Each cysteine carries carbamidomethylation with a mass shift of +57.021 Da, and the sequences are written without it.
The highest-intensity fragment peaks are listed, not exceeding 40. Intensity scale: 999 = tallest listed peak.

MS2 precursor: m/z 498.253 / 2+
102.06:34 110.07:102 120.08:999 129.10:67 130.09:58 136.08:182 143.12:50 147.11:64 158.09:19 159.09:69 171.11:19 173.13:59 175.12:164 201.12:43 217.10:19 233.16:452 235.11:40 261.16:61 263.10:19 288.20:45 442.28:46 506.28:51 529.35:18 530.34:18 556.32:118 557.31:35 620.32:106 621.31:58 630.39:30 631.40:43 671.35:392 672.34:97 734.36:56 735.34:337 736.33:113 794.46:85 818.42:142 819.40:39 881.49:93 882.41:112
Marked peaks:
y(1) +R	175.12
y(2) +L	288.20
y(4) +AM(ox)	506.28
y(5) +N	620.32
y(6) +D	735.34
y(7) +F	882.41
b(2) +LF	261.16
y(1)-NH3	158.09
y(4)-CH4SO	442.28
y(5)-CH4SO	556.32
y(6)-CH4SO	671.35
y(7)-CH4SO	818.42
a(2)	233.16
int FD-CO	235.11
int FD	263.10
imm. F	120.08
Suggested sequence: LFDNAM(ox)LR
Match probability: 99%
Backbone bonds with an ion: 6 of 7
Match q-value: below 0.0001
Measured neutral mass: 994.491 Da
Order not fixed by the main ion series: A5-M6

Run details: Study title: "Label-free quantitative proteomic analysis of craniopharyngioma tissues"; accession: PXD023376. The sample originates from Homo sapiens. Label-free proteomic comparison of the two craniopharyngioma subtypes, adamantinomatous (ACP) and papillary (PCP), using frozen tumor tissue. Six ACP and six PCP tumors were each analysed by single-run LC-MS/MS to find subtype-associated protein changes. Digestion was done with trypsin. The fragmentation method was HCD, and the measurements were made on Q Exactive Plus.